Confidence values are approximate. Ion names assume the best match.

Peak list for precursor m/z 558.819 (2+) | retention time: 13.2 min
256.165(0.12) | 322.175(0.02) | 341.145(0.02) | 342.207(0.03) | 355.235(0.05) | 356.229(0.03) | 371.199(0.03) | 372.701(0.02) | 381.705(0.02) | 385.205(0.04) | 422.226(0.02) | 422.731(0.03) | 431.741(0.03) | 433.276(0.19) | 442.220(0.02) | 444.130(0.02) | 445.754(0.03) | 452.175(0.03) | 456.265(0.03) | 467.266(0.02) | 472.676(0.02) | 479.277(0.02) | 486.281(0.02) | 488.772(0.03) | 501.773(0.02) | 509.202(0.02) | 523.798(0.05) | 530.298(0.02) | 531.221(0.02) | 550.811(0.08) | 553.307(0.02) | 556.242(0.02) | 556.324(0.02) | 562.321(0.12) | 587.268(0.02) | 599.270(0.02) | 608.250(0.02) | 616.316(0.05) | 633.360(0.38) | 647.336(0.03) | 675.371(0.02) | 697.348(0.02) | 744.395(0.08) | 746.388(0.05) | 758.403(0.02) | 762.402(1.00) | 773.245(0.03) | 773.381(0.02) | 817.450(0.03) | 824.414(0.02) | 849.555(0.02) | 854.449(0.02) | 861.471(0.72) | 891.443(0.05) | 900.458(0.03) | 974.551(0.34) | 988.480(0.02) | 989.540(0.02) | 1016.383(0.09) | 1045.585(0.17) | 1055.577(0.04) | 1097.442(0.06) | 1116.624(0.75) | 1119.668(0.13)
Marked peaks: 433.276 y4; 562.321 y5 +E; 633.360 y6 +A; 762.402 y7 +E; 381.705 y7(2+); 861.471 y8 +V; 974.551 y9 +L; 1045.585 y10 +A; 256.165 b3 +AAL; 355.235 b4 +V; 744.395 y7-H2O; 372.701 y7-H2O(2+); 422.731 y8-NH3(2+); 824.414 b9-H2O; 1116.624 p
Rank 1: AALVEAETGKK
Match confidence: moderate
Competing matches: AAIVEAETGKK [very low]

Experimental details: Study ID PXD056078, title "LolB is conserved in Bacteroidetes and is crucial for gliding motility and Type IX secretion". Sample from Flavobacterium johnsoniae. Cleaved with trypsin. The mass spectrometer used for acquisition was timsTOF Pro.